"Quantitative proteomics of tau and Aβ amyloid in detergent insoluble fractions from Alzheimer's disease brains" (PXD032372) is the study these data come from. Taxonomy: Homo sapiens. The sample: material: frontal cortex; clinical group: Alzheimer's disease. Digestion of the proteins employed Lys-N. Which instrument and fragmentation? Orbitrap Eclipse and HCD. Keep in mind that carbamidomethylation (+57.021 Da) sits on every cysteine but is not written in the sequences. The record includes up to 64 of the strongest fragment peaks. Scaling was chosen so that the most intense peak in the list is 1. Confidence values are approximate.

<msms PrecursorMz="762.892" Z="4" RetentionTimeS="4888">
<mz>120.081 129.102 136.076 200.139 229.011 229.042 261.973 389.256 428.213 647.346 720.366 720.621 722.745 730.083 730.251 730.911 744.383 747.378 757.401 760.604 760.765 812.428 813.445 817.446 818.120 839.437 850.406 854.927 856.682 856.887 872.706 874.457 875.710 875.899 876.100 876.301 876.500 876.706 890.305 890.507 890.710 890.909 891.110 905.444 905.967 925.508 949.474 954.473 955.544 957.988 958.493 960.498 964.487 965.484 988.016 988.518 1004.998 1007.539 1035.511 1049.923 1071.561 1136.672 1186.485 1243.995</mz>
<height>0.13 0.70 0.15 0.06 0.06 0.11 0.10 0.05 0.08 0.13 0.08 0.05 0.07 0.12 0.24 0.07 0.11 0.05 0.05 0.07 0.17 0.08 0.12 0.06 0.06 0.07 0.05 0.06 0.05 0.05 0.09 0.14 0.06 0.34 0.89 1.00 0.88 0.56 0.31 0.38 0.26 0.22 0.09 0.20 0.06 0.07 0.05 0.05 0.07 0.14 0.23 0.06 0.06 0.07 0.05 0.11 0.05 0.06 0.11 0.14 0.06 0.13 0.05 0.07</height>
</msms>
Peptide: KELFEPYGAVYQINVLRDRSQNPPQS (90%)
Modifications: none; Chemical formula: C136H210N38O42; Theoretical neutral mass: 3047.5465 Da; Bonds covered: 8 of 25; From protein: CUGBP Elav-like family member 2 (CELF2, O95319); Protein's organism: Homo sapiens; Precursor neutral mass: 3047.539 Da
Fragment assignments: 428.213 (y4) | 812.428 (y14++) | 957.988 (y16++) | 1007.539 (y17++) | 1071.561 (y19++) | 647.346 (b5) | 744.383 (b6) | 964.487 (b8) | 1035.511 (b9) | 874.457 (b22+++) | 747.378 (y13-NH3++) | 949.474 (y16-NH3++) | 120.081 (Imm-F) | 136.076 (Imm-Y) | 958.493 (y16++ iso1)